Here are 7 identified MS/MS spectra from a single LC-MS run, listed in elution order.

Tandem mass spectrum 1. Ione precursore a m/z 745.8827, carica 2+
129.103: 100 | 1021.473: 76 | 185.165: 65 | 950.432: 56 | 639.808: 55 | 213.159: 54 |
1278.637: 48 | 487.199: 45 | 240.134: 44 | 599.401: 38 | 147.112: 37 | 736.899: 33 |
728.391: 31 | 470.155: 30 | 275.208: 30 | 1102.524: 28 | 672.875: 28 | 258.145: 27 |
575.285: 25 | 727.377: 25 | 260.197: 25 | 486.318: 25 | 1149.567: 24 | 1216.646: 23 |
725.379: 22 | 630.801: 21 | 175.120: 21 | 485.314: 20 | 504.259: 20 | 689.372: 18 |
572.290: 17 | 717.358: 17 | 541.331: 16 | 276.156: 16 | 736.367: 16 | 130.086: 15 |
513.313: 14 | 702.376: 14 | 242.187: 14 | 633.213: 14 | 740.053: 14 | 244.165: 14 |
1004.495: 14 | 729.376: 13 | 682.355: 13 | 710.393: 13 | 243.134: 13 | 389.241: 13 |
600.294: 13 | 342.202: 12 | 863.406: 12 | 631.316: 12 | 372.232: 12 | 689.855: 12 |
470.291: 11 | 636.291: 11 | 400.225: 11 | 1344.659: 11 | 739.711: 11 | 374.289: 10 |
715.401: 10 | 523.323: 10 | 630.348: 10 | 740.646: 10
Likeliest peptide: LVEKASSEEEIEK
Probability: 0.99
Other contenders: n/a
Calculated monoisotopic mass: 1489.7512 Da
Ion assignments:
y1 +K: 147.11
y2 +E: 276.16
y3 +I: 389.24
y7: 863.41
y8 +S: 950.43
y9 +A: 1021.47
y10 +K: 1149.57
y10(2+): 575.29
y11(2+) +E: 639.81
b2 +LV: 213.16
b3 +E: 342.20
b4 +K: 470.29
b5 +A: 541.33
b7 +SS: 715.40
b10 +EEE: 1102.52
b12 +IE: 1344.66
y1-H2O: 129.10
y1-NH3: 130.09
y2-H2O: 258.15
y11-H2O(2+): 630.80
b5-H2O: 523.32
a2: 185.17

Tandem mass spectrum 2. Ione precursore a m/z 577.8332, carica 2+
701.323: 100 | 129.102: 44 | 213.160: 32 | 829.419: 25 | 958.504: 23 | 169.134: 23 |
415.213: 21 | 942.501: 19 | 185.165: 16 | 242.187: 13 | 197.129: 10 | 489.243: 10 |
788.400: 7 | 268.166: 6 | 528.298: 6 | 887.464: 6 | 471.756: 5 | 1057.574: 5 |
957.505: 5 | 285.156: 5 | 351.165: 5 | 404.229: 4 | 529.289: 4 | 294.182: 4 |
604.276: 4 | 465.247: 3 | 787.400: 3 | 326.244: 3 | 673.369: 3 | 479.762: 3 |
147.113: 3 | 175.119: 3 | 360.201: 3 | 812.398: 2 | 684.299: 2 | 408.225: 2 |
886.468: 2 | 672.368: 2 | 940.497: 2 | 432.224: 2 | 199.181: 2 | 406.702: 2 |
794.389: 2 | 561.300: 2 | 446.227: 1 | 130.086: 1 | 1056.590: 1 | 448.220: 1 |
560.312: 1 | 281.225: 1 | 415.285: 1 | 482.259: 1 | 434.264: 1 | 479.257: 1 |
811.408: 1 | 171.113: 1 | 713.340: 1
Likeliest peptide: VLIKPDENAR
Probability: 0.99
Other contenders: n/a
Calculated monoisotopic mass: 1153.6455 Da
Ion assignments:
y1 +R: 175.12
y3 +NA: 360.20
y4 +E: 489.24
y5 +D: 604.28
y6 +P: 701.32
y6(2+): 351.17
y7 +K: 829.42
y7(2+): 415.21
y8 +I: 942.50
y8(2+): 471.76
y9(2+) +L: 528.30
b2 +VL: 213.16
b3 +I: 326.24
y6-NH3: 684.30
y7-H2O: 811.41
y7-NH3: 812.40
y7-NH3(2+): 406.70
b9-NH3(2+): 482.26
a2: 185.17
internal IK: 242.19

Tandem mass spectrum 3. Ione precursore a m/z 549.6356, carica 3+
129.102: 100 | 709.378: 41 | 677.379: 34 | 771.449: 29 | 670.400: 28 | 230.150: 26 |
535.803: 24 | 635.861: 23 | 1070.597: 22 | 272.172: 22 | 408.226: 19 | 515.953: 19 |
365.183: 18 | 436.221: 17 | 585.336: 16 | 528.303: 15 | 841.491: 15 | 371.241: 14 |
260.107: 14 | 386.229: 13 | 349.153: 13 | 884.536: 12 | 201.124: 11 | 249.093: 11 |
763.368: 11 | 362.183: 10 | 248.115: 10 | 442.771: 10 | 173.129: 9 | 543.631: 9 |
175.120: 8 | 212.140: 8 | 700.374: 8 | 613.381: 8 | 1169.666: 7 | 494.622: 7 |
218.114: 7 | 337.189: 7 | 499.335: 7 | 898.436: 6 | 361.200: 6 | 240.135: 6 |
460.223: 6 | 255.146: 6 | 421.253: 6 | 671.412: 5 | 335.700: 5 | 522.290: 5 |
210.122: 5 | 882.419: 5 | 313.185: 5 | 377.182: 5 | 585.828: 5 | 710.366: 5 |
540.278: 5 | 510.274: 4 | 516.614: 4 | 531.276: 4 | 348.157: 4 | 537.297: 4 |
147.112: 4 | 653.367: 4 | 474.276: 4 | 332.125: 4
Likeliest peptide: TKM(+15.99)TVGELTGNKVPR
Probability: 0.99
Other contenders: n/a
Calculated monoisotopic mass: 1645.8821 Da
Ion assignments:
y1 +R: 175.12
y2 +P: 272.17
y3 +V: 371.24
y4 +K: 499.34
y5 +N: 613.38
y6 +G: 670.40
y6(2+): 335.70
y7 +T: 771.45
y7(2+): 386.23
y8 +L: 884.54
y8(2+): 442.77
y10 +GE: 1070.60
y10(2+): 535.80
y11 +V: 1169.67
y11(2+): 585.34
y12(2+) +T: 635.86
y13(2+) +M(+15.99): 709.38
y14(3+) +K: 515.95
b2 +TK: 230.15
b3 +M(+15.99): 377.18
b7: 763.37
y2-NH3: 255.15
y13-CH4SO(2+): 677.38
y13-H2O(2+): 700.37
b2-H2O: 212.14
b4-H2O: 460.22
precursor-CH4SO(3+): 528.30
precursor-H2O(3+): 543.63
internal TV-CO: 173.13
internal TV: 201.12
internal M(+15.99)T: 249.09
internal M(+15.99)TV: 348.16

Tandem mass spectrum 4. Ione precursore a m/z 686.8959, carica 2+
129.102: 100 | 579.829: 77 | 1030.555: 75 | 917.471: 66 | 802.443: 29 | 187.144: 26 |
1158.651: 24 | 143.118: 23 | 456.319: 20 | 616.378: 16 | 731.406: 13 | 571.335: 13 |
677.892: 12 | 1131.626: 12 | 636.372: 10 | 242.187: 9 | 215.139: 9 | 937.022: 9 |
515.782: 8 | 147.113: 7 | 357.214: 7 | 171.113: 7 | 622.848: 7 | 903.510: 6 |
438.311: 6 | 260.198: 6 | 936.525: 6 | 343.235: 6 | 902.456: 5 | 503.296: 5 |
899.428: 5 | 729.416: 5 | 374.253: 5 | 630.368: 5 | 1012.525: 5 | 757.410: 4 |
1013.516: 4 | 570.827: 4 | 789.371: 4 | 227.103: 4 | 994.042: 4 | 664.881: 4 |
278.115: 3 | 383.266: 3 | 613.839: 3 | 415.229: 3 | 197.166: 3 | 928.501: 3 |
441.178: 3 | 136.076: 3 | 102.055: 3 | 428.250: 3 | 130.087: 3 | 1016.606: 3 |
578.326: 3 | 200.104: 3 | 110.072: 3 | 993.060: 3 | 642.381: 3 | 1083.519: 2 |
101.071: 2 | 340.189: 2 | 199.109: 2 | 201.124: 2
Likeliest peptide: TLKLDADLERAK
Probability: 0.99
Other contenders: n/a
Calculated monoisotopic mass: 1371.7722 Da
Ion assignments:
y1 +K: 147.11
y3 +RA: 374.25
y4 +E: 503.30
y5 +L: 616.38
y6 +D: 731.41
y7 +A: 802.44
y8 +D: 917.47
y9 +L: 1030.56
y9(2+): 515.78
y10 +K: 1158.65
y10(2+): 579.83
y11(2+) +L: 636.37
b2 +TL: 215.14
b3 +K: 343.24
b4 +L: 456.32
b6 +DA: 642.38
b7 +D: 757.41
b10(2+) +LER: 578.33
b11(2+) +A: 613.84
y1-H2O: 129.10
y1-NH3: 130.09
y2-NH3: 201.12
y10-H2O(2+): 570.83
b4-H2O: 438.31
a2: 187.14
a7: 729.42
precursor-H2O(2+): 677.89
internal LK: 242.19
internal KLD: 357.21
internal KLDA: 428.25
immonium E: 102.06

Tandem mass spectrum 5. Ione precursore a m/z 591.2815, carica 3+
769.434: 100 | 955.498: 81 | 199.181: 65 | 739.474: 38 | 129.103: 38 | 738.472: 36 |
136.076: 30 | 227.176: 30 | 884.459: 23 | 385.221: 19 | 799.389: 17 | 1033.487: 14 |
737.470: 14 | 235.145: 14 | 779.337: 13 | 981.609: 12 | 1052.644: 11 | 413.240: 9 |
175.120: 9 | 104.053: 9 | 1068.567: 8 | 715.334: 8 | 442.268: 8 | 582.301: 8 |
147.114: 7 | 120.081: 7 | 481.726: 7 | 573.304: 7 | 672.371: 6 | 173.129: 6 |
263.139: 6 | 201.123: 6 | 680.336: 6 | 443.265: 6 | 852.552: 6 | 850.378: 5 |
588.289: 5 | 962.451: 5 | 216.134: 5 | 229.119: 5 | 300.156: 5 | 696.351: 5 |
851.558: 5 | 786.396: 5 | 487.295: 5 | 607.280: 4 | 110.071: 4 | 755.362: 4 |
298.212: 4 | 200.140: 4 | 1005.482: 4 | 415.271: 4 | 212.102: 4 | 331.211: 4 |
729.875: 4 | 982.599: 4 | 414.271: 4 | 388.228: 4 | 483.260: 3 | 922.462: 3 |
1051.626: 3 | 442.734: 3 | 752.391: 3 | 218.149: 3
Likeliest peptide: YVMKELGTAGDM(+15.99)EGVR
Probability: 0.90
Other contenders: n/a
Calculated monoisotopic mass: 1770.8281 Da
Ion assignments:
y1 +R: 175.12
y3 +GV: 331.21
y5 +M(+15.99)E: 607.28
y7 +GD: 779.34
y8 +A: 850.38
y14(2+): 755.36
b2 +YV: 263.14
b8: 922.46
b10-NH3: 1033.49
a2: 235.15
immonium M: 104.05
immonium Y: 136.08
Looks chimeric with: IIADPNAVVNR/2 at m/z 591.34, with b2 227.18, b3 298.21, b4 413.24, y7 769.43, y8 884.46, y9 955.50

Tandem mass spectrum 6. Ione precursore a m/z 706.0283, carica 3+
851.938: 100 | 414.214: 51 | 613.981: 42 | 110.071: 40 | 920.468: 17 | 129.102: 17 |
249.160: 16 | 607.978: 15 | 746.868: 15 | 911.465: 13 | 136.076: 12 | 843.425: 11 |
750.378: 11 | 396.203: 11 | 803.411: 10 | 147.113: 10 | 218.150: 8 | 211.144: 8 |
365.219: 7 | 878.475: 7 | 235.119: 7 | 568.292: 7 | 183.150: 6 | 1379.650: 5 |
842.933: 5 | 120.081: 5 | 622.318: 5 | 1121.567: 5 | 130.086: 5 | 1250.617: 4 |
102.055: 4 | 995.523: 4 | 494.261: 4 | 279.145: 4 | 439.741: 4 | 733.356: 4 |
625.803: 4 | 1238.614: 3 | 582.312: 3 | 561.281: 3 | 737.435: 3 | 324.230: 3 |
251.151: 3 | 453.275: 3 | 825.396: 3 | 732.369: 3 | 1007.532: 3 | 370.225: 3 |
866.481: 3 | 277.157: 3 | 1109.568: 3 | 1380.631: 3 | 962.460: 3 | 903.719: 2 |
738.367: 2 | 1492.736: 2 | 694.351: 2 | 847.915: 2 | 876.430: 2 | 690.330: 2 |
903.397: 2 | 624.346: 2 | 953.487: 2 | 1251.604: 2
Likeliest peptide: YIHPLLEENEKQQEFAK
Probability: 0.99
Other contenders: n/a
Calculated monoisotopic mass: 2115.0637 Da
Ion assignments:
y1 +K: 147.11
y2 +A: 218.15
y3 +F: 365.22
y4 +E: 494.26
y5 +Q: 622.32
y6 +Q: 750.38
y7 +K: 878.48
y7(2+): 439.74
y8 +E: 1007.53
y9 +N: 1121.57
y9(2+): 561.28
y10 +E: 1250.62
y10(2+): 625.80
y11 +E: 1379.65
y11(2+): 690.33
y12 +L: 1492.74
y12(2+): 746.87
y13(2+) +L: 803.41
y14(2+) +P: 851.94
y14(3+): 568.29
y15(2+) +H: 920.47
y15(3+): 613.98
b2 +YI: 277.16
b3 +H: 414.21
b5 +PL: 624.35
b6 +L: 737.44
b7 +E: 866.48
b8 +E: 995.52
b9 +N: 1109.57
b10 +E: 1238.61
b14(2+): 876.43
y1-H2O: 129.10
y1-NH3: 130.09
y6-H2O: 732.37
y6-NH3: 733.36
y14-H2O(2+): 842.93
y14-NH3(2+): 843.43
y15-H2O(2+): 911.47
b3-H2O: 396.20
a2: 249.16
internal PL-CO: 183.15
internal PL: 211.14
internal HP: 235.12
internal IH: 251.15
internal PLL: 324.23
internal PLLE: 453.28
internal PLLEE: 582.31
immonium E: 102.06
immonium H: 110.07
immonium F: 120.08
immonium Y: 136.08

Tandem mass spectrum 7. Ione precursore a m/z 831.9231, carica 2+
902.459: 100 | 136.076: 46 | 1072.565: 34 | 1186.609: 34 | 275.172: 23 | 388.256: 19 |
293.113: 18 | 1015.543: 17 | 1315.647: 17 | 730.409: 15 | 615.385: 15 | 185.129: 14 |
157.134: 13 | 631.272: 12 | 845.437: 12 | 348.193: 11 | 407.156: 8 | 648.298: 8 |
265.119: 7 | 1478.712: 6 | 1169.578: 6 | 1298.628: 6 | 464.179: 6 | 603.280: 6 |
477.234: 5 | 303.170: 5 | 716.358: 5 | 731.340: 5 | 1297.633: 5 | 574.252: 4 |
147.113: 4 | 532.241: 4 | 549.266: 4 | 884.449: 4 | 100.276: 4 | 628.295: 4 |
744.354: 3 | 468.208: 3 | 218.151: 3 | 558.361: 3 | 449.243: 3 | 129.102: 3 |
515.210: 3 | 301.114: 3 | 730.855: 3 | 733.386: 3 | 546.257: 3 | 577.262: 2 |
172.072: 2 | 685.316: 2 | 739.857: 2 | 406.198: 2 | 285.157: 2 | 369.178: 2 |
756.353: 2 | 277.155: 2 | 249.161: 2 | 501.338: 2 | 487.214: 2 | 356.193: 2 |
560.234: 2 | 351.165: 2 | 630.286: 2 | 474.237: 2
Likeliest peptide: ALYENGIGDDGGIIGAK
Probability: 0.99
Other contenders: n/a
Calculated monoisotopic mass: 1661.8261 Da
Ion assignments:
y1 +K: 147.11
y2 +A: 218.15
y3 +G: 275.17
y4 +I: 388.26
y5 +I: 501.34
y6 +G: 558.36
y7 +G: 615.39
y8 +D: 730.41
y9 +D: 845.44
y10 +G: 902.46
y11 +I: 1015.54
y12 +G: 1072.57
y13 +N: 1186.61
y14 +E: 1315.65
y15 +Y: 1478.71
y15(2+): 739.86
b2 +AL: 185.13
b3 +Y: 348.19
b4 +E: 477.23
b6 +NG: 648.30
y1-H2O: 129.10
y10-H2O: 884.45
y13-NH3: 1169.58
y14-H2O: 1297.63
y14-NH3: 1298.63
y15-H2O(2+): 730.86
y15-NH3(2+): 731.34
b5-NH3: 574.25
b6-H2O: 630.29
b6-NH3: 631.27
b7-NH3: 744.35
a2: 157.13
a4: 449.24
internal NG: 172.07
internal LY-CO: 249.16
internal YE-CO: 265.12
internal LY: 277.16
internal NGI: 285.16
internal YE: 293.11
internal ENG: 301.11
internal LYE: 406.20
internal YEN: 407.16
internal YENG: 464.18
immonium Y: 136.08

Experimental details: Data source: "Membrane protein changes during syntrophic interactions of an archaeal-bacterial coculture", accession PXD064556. Organisms in this study: Nitratidesulfovibrio vulgaris str. Hildenborough and Methanococcus maripaludis S2. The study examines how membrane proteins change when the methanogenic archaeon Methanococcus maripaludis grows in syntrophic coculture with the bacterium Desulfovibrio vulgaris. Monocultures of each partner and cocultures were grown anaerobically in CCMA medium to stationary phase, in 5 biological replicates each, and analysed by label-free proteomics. Sample details: treatment: monoculture; material: whole cells; medium: CCMA medium, anaerobic, 37 °C; time: stationary phase. Proteolysis: trypsin. Fragmentation was carried out by HCD, with Orbitrap Exploris 480 as the instrument.